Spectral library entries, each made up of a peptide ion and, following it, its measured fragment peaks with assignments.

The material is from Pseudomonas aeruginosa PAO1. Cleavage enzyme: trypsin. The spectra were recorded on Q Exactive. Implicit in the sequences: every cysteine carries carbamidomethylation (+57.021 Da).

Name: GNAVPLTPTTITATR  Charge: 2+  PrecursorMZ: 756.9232
peak 143.118 / 2
peak 155.045 / 2 (b2-NH3+)
peak 172.071 / 22 (b2+)
peak 175.119 / 3 (y1+)
peak 183.149 / 4 (int PL-CO)
peak 198.088 / 3
peak 210.025 / 7
peak 211.144 / 8 (int PL)
peak 215.114 / 3 (a3+)
peak 217.081 / 3
peak 225.099 / 2 (b3-H2O+)
peak 239.113 / 2
peak 243.109 / 61 (b3+)
peak 288.118 / 6
peak 296.172 / 4
peak 297.155 / 8
peak 312.192 / 8 (int PLT)
peak 314.182 / 9 (a4+)
peak 333.188 / 2
peak 342.177 / 7 (b4+)
peak 430.747 / 2 (y8++)
peak 472.265 / 5 (y9-H2O++)
peak 481.271 / 3 (y9++)
peak 577.333 / 6 (y11-H2O++)
peak 585.791 / 2
peak 586.341 / 9 (y11++)
peak 801.461 / 2
peak 802.466 / 2
peak 860.484 / 26 (y8+)
peak 930.511 / 3
peak 932.470 / 3
peak 961.531 / 11 (y9+)
peak 1014.552 / 2
peak 1074.612 / 3 (y10+)
peak 1092.579 / 2
peak 1093.584 / 4
peak 1127.643 / 3
peak 1154.653 / 2
peak 1170.583 / 4
peak 1171.668 / 100 (y11+)
ID confidence: 99%

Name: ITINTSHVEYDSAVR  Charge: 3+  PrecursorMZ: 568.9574
peak 129.102 / 37
peak 136.076 / 24 (immonium Y)
peak 142.123 / 28
peak 175.119 / 30 (y1+)
peak 187.144 / 99 (a2+)
peak 197.128 / 33 (b2-H2O+)
peak 200.103 / 35
peak 210.025 / 32
peak 215.139 / 60 (b2+)
peak 225.124 / 18
peak 228.135 / 15 (int IN)
peak 262.150 / 19
peak 271.176 / 43
peak 310.213 / 15 (b3-H2O+)
peak 354.165 / 32
peak 420.272 / 31
peak 425.207 / 16
peak 432.257 / 52 (y4+)
peak 480.319 / 15
peak 538.262 / 32 (y9++)
peak 547.283 / 17 (y5+)
peak 549.226 / 48
peak 581.780 / 19 (y10++)
peak 629.398 / 15
peak 632.301 / 19 (y11++)
peak 680.813 / 25
peak 689.323 / 85 (y12++)
peak 710.349 / 35 (y6+)
peak 712.291 / 29
peak 721.402 / 27
peak 737.359 / 18 (y13-NH3++)
peak 745.867 / 84 (y13++)
peak 796.388 / 88 (y14++)
peak 839.389 / 76 (y7+)
peak 839.539 / 100
peak 921.521 / 23
peak 938.459 / 75 (y8+)
peak 1075.523 / 43 (y9+)
peak 1162.552 / 25 (y10+)
peak 1263.599 / 15 (y11+)
ID confidence: 99%

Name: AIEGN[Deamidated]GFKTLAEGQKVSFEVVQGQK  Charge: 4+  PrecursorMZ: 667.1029
peak 185.128 / 42 (b2+)
peak 201.123 / 24
peak 258.144 / 26 (y2-NH3+)
peak 332.192 / 17 (y3+)
peak 341.015 / 13
peak 355.068 / 32
peak 359.027 / 100
peak 385.254 / 19
peak 429.087 / 46
peak 460.248 / 17 (y4+)
peak 559.319 / 23 (y5+)
peak 620.349 / 37
peak 658.383 / 14 (y6+)
peak 700.418 / 20
peak 701.423 / 25
peak 733.438 / 23
peak 770.876 / 16
peak 780.158 / 15
peak 784.744 / 21 (y22+++)
peak 787.427 / 16 (y7+)
peak 813.502 / 19
peak 814.507 / 27
peak 822.090 / 22
peak 827.424 / 17
peak 827.762 / 34 (y23+++)
peak 828.085 / 37
peak 846.523 / 15
peak 875.947 / 32
peak 919.451 / 12 (b9+)
peak 924.499 / 13 (y17++)
peak 934.498 / 15 (y8+)
peak 960.565 / 18
peak 961.573 / 41
peak 962.577 / 51
peak 1018.505 / 17
peak 1021.530 / 65 (y9+)
peak 1062.586 / 15
peak 1120.598 / 32 (y10+)
peak 1131.677 / 32
peak 1132.678 / 83
ID confidence: 85%